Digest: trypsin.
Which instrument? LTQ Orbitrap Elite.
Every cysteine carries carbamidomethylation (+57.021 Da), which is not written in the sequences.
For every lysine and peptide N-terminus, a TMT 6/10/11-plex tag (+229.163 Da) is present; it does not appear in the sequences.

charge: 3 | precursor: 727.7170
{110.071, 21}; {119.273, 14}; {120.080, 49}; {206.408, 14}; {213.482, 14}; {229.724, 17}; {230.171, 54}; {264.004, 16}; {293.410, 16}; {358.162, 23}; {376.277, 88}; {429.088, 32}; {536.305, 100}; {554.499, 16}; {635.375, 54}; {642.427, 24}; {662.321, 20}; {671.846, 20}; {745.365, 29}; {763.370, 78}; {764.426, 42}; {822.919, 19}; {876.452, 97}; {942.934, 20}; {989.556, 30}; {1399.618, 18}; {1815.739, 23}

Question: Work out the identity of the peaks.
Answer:
intact tag	230.171
LED internal	358.162
y1	376.277
y2	536.305
y3	635.375
b4	662.321
b5-18	745.365
b5	763.370
y4	764.426
b6	876.452

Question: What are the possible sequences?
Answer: TSDETLLEDAIEVCK
Confidence: 0.99
Close rivals: none close

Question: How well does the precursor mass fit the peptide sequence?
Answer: Calculated m/z: 727.7169; error: +0.2 ppm.

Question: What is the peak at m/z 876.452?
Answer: The peak at m/z 876.452 is assigned to b6, which represents the first 6 residues (TSDETL), charge 1+.